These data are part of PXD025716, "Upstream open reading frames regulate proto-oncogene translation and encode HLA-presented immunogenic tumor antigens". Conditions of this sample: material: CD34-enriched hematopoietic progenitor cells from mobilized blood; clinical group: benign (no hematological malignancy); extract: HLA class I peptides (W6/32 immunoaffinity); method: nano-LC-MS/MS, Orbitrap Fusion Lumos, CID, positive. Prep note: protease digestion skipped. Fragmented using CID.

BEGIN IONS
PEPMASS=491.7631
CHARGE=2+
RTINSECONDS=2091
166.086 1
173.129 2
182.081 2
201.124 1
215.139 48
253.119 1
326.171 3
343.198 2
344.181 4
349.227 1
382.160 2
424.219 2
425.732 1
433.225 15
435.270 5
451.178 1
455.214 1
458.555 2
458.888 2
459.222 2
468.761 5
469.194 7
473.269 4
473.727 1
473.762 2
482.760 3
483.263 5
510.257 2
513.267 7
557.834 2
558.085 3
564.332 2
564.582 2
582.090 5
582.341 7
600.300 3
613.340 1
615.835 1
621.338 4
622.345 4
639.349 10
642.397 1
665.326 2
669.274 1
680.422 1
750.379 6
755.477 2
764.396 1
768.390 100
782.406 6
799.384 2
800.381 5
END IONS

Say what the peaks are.
768.390 = b7; 215.139 = y2; 433.225 = b8 2+; 639.349 = b6; 782.406 = y7; 750.379 = b7-H2O; 621.338 = b6-H2O; 344.181 = y3; 326.171 = y3-H2O; 482.760 = p-H2O 2+; 424.219 = b8-H2O 2+; 173.129 = a2; 764.396 = y7-H2O; 201.124 = b2

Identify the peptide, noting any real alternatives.
SLSHTIEPV (confident)